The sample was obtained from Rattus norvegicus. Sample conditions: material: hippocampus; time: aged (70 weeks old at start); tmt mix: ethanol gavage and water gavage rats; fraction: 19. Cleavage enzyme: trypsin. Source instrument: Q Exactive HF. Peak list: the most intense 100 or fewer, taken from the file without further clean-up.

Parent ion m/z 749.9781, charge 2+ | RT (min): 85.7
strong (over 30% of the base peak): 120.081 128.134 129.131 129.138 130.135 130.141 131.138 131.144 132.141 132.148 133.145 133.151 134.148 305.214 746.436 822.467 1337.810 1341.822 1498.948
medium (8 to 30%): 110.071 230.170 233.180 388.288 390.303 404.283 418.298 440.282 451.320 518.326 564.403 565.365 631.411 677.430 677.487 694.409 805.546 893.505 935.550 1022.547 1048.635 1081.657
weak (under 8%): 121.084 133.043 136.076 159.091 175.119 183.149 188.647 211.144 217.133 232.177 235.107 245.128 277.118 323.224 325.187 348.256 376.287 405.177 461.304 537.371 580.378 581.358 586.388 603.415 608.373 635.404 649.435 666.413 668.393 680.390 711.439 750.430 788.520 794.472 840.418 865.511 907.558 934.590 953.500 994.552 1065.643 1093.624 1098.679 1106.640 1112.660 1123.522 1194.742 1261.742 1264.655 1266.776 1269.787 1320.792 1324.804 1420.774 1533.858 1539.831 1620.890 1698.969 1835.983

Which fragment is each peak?
mz,ion
451.320,y1+
564.403,y2+
677.487,y3+
805.546,y4+
934.590,y5+
1081.657,y6+
418.298,b1+
565.365,b2+
694.409,b3+
822.467,b4+
935.550,b5+
1048.635,b6+
788.520,y4-NH3+
390.303,a1+
537.371,a2+
666.413,a3+
794.472,a4+
907.558,a5+
1498.948,p+
405.177,FEQ internal
120.081,imm F
305.214,intact tag
128.134,tag reporter
129.131,tag reporter
129.138,tag reporter
130.135,tag reporter
130.141,tag reporter
131.138,tag reporter
131.144,tag reporter
132.141,tag reporter
132.148,tag reporter
133.145,tag reporter
133.151,tag reporter
134.148,tag reporter
121.084,imm F iso1

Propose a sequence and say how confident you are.
[+304.2071]-LFEQILK[+304.2071]
Confidence in the match: very strong, 99%